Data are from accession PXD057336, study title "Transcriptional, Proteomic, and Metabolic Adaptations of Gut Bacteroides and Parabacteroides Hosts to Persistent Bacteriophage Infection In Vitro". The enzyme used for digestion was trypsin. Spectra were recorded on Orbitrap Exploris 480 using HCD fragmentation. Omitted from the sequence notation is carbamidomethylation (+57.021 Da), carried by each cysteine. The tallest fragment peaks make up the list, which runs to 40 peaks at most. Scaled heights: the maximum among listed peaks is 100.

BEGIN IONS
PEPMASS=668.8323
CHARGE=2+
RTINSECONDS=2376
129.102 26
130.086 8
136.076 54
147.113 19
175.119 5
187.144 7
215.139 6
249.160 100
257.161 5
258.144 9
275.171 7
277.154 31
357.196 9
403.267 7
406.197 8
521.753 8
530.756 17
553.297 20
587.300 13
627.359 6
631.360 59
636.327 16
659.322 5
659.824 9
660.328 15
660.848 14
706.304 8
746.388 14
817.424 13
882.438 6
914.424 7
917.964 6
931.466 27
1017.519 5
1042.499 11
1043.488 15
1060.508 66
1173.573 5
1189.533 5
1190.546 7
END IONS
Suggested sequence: YIENADPMKQK
Match probability: 99%
Other contenders: none close
Modified residues: none | Calculated mass: 1335.6493 Da | Bonds covered: 9 of 10 | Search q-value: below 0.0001 | Measured neutral mass: 1335.650 Da
Annotated peaks: y1-H2O 129.102; y1-NH3 130.086; Y immonium 136.076; y1 147.113; a2 249.160; y2-H2O 257.161; y2-NH3 258.144; y2 275.171; b2 277.154; int(PMK) 357.196; y3 403.267; b3 406.197; y9-H2O++ 521.753; y9++ 530.756; y10++ 587.300; y5 631.360; prec-H2O++ 659.824; b6 706.304; y6 746.388; y7 817.424; y8 931.466; y9-H2O 1042.499; y9-NH3 1043.488; y9 1060.508; b10 1190.546